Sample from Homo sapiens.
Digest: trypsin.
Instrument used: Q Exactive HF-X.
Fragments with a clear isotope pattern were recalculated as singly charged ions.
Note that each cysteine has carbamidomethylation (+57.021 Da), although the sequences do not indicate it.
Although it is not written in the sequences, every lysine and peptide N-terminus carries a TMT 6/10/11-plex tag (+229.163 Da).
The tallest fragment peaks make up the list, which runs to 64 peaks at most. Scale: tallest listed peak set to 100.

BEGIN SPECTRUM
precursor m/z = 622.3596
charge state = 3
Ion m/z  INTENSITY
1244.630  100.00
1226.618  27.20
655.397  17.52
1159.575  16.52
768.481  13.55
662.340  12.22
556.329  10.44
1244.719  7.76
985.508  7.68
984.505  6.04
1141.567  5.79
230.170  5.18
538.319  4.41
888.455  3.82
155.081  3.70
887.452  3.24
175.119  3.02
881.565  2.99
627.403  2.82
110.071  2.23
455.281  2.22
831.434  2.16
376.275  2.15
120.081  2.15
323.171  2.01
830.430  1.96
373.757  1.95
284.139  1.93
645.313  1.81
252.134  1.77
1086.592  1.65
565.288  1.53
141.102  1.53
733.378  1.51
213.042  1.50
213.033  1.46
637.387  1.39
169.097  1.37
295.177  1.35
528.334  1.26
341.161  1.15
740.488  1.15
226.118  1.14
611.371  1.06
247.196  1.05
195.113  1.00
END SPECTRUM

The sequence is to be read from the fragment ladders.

Converting the precursor at m/z 622.3596 (3+) to neutral mass gives 1864.057 Da.

y series, C-terminal end first, starting from the mass of water plus a proton (19.018):
y1 175.119: +156.101 = R
y? 565.288: +390.169 = a gap that this step does not resolve
y? 662.340: +97.052 = P
y? 733.378: +71.038 = A
y? 830.430: +97.052 = P
y? 887.452: +57.022 = G
y? 984.505: +97.053 = P
How far from the last y ion to MH+? 880.56 = a gap that this step does not resolve

b series, reading in from the N-terminus, initial value a proton (1.007):
b2 455.281: +454.274 = a gap consistent with P + Q, after taking off the terminal +229.16
b3 556.329: +101.048 = T
b4 655.397: +99.068 = V
b5 768.481: +113.084 = L/I
b6 881.565: +113.084 = L/I

The steps fix (454.274 Da)TVLLPGPAP(390.169 Da)R, where a mass stands for residues that they leave open. L is written for L/I.

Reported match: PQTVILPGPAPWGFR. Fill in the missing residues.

454.274: [TMT6plex]-PQ, 454.274 by calculation
390.169: WGF, 390.169 by calculation
Total: 1864.056 Da calculated, 1864.057 Da from the precursor.

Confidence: almost certain
Fragment annotation: imm F (120.081), y1 (175.119), internal GPA (226.118), whole tag (230.170), internal PGP (252.134), internal PGPA (323.171), internal PWG (341.161), b2 (455.281), a3 (528.334), b3-H2O (538.319), b3 (556.329), y4 (565.288), a4 (627.403), b4-H2O (637.387), y5-NH3 (645.313), b4 (655.397), y5 (662.340), y6 (733.378), a5 (740.488), b5 (768.481), y7 (830.430), b6 (881.565), y8 (887.452), y9 (984.505)